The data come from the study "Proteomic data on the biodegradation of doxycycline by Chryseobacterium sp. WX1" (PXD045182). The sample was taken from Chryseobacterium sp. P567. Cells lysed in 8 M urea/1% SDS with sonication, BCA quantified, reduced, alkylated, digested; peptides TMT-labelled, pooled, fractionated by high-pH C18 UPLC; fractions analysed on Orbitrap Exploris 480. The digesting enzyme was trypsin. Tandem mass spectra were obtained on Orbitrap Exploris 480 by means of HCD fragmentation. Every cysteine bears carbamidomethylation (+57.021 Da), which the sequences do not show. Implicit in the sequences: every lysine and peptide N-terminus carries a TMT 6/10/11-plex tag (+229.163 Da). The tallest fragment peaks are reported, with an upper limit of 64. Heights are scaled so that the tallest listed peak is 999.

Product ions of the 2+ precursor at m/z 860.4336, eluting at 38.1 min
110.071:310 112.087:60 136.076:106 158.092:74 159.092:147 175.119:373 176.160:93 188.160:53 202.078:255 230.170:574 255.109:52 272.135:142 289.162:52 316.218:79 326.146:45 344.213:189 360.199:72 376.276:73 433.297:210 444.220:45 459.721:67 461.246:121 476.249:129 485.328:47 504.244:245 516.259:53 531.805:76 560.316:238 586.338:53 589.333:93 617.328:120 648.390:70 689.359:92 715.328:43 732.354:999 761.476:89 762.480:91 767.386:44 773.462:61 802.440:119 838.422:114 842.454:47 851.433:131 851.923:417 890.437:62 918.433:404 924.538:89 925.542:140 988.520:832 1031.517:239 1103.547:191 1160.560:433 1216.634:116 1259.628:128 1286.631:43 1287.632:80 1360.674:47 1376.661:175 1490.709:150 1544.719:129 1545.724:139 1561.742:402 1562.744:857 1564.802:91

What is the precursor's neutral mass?
The expression (m/z − 1.00728) × 2 evaluates to 1718.853 Da.

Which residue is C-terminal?
Arginine (R).

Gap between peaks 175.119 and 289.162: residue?
Delta = 114.043; match: asparagine (N) (residue mass 114.043).

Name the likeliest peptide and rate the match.
NCLDWLEVTANR
Chance of being right: 99%
Competing matches: -

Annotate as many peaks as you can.
112.087 [imm. R-NH3], 158.092 [y1-NH3], 159.092 [imm. W], 175.119 [y1], 230.170 [whole tag], 272.135 [y2-NH3], 289.162 [y2], 316.218 [a1], 344.213 [b1], 360.199 [y3], 444.220 [y4-NH3], 461.246 [y4], 476.249 [a2], 504.244 [b2], 560.316 [y5], 589.333 [a3], 617.328 [b3], 689.359 [y6], 715.328 [b4-NH3], 732.354 [b4], 802.440 [y7], 851.433 [prec-H2O++], 851.923 [prec-NH3++], 890.437 [a5], 918.433 [b5], 988.520 [y8], 1031.517 [b6], 1103.547 [y9], 1160.560 [b7], 1216.634 [y10], 1259.628 [b8], 1360.674 [b9], 1376.661 [y11]

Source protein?
NAD(P)H-dependent oxidoreductase (EG352_01005, A0AAD0YTS9, Chryseobacterium indologenes), residues 90 to 101.

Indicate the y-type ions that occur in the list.
y1, y2, y3, y4, y5, y6, y7, y8, y9, y10 and y11.

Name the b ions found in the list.
b1, b2, b3, b4, b5, b6, b7, b8 and b9.